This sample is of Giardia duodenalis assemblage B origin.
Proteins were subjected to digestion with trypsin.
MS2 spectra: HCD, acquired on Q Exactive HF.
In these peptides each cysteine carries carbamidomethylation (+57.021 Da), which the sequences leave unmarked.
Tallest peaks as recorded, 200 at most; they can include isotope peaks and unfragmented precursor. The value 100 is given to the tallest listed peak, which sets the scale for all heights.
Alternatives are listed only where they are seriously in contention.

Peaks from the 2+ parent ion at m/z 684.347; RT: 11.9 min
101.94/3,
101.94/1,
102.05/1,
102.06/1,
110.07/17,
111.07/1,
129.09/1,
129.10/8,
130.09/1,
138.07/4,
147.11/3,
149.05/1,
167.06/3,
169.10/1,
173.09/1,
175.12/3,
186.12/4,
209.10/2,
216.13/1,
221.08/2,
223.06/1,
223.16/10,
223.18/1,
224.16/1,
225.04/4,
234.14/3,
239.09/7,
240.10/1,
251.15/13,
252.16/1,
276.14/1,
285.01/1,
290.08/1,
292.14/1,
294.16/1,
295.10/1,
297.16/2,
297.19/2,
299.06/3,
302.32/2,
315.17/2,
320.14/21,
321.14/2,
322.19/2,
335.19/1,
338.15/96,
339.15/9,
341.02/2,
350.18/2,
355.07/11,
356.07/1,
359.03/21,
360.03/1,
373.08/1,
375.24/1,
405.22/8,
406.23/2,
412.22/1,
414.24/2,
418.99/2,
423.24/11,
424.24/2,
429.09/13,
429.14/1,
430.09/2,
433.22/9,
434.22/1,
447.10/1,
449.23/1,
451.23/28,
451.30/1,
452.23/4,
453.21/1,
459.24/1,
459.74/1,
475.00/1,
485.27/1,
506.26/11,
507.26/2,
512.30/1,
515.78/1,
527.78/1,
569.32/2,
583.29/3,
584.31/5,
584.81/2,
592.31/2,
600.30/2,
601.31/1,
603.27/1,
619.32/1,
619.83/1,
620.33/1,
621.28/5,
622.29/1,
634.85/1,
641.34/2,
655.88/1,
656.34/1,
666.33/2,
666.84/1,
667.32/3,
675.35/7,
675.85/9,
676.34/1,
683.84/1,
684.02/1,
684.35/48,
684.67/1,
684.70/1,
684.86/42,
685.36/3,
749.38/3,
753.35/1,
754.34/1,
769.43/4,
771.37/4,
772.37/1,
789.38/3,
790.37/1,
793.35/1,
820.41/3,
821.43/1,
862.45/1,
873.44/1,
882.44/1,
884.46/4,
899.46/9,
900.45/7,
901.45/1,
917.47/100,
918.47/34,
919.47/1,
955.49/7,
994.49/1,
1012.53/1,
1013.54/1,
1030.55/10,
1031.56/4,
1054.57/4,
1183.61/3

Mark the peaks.
y1 (147.11) | y2 (234.14) | y3 (335.19) | y4 (449.23) | y5 (506.26) | y6 (621.28) | y7 (749.38) | y8 (820.41) | y9 (917.47) | y9++ (459.24) | y10 (1030.55) | y10++ (515.78) | y11++ (584.31) | y12++ (619.83) | b3 (338.15) | b4 (451.23) | b6 (619.32) | b8 (862.45) | y1-H2O (129.10) | y1-NH3 (130.09) | y2-H2O (216.13) | y6-H2O (603.27) | y9-H2O (899.46) | y9-NH3 (900.45) | y10-H2O (1012.53) | b3-H2O (320.14) | b4-H2O (433.22) | a1 (102.06) | a2 (173.09) | a4 (423.24) | p-H2O++ (675.35) | p++ (684.35) | int(PA) (169.10) | int(AH) (209.10) | int(HI-CO) (223.16) | int(HI) (251.15) | int(PAK) (297.19) | int(AKD) (315.17) | int(AHI) (322.19) | int(PAKD) (412.22) | H immonium (110.07) | H immonium 13C (111.07) | int(HI-CO) 13C (224.16) | int(HI) 13C (252.16) | b3-H2O 13C (321.14) | b3 13C (339.15) | a4 13C (424.24) | b4-H2O 13C (434.22) | b4 13C (452.23) | y9++ 13C (459.74) | y5 13C (507.26) | y11++ 13C (584.81) | y6 13C (622.29) | p-H2O++ 13C (675.85) | y9-NH3 13C (901.45) | y9 13C (918.47) | y9 13C2 (919.47) | y10 13C (1031.56)

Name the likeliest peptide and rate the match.
EAHIPAKDGNTSK
P(correct): 99%

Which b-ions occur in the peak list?
b3, b4, b6 and b8.

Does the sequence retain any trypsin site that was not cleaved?
1, located after K7.

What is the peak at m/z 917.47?
At m/z 917.47 the ion is y9, which denotes the last 9 residues (PAKDGNTSK), charge 1+.